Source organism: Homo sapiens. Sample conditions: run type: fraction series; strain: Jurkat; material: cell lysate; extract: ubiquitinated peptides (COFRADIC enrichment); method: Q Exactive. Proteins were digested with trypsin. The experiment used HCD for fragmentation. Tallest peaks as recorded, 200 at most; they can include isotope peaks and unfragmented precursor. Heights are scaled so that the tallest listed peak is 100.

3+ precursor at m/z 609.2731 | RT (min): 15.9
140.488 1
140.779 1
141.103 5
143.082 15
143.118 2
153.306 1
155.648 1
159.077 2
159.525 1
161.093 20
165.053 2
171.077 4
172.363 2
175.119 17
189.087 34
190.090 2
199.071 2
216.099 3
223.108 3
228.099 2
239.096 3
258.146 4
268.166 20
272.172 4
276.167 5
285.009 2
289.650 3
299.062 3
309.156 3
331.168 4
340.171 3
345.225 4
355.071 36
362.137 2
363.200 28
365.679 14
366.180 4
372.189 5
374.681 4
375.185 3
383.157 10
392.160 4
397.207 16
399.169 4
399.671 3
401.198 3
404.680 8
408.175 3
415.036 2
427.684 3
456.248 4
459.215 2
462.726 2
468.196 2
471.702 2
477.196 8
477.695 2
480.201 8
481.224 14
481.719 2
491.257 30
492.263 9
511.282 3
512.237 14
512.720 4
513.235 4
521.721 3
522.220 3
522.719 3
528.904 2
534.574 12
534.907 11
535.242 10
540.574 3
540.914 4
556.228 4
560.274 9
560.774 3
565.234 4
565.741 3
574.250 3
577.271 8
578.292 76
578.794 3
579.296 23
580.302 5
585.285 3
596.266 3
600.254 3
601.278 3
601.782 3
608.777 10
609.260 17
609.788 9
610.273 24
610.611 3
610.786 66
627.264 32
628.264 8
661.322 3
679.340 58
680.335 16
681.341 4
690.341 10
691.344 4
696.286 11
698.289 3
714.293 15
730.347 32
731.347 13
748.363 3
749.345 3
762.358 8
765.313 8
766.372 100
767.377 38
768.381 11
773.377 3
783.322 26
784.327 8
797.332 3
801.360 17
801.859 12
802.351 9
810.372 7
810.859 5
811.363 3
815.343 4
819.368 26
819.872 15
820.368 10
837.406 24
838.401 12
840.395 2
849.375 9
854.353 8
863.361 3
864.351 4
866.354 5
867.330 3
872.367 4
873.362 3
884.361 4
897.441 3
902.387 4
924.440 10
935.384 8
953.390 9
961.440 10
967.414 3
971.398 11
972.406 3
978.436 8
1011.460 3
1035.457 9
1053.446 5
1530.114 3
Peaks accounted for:
ion	m/z
internal-SA	159.077
internal-ST-CO	161.093
internal-ST-H2O	171.077
y1	175.119
internal-ST	189.087
internal-ST M+1	190.090
internal-SQ	216.099
internal-KE	258.146
y2	276.167
y5²⁺	289.650
y6-H2O²⁺	331.168
y6²⁺	340.171
y3	363.200
y7-H2O²⁺	374.681
y7-H2O²⁺ M+1	375.185
b7-H2O²⁺	399.169
b7-H2O²⁺ M+1	399.671
b7²⁺	408.175
b4	456.248
y9²⁺	462.726
y4	491.257
y4 M+1	492.263
b10-H2O²⁺	521.721
b10-H2O²⁺ M+1	522.220
b10-H2O²⁺ M+2	522.719
y5-H2O	560.274
b11-H2O²⁺	565.234
b11-H2O²⁺ M+1	565.741
b11²⁺	574.250
y5	578.292
y5 M+1	579.296
y5 M+2	580.302
b5	585.285
y6-H2O	661.322
y6	679.340
y7-H2O	748.363
y7-NH3	749.345
y7	766.372
y7 M+1	767.377
y7 M+2	768.381
b7-H2O	797.332
b7	815.343
y8	837.406
b8-H2O	884.361
b8	902.387
y9	924.440
b9-H2O	971.398
b9-H2O M+1	972.406
y10	1011.460
Top candidate: [Acetyl]-STPKEDDSSASTSQSTR
Estimated confidence: 0.50
Close rivals: STPK[Acetyl]EDDSSASTSQSTR (0.45)
Same sequence; the site is what is uncertain.
Source protein: Eukaryotic translation initiation factor 4B (EIF4B, P23588) | Protein positions: 340-356 | Species: Homo sapiens | Precursor neutral mass: 1824.797 Da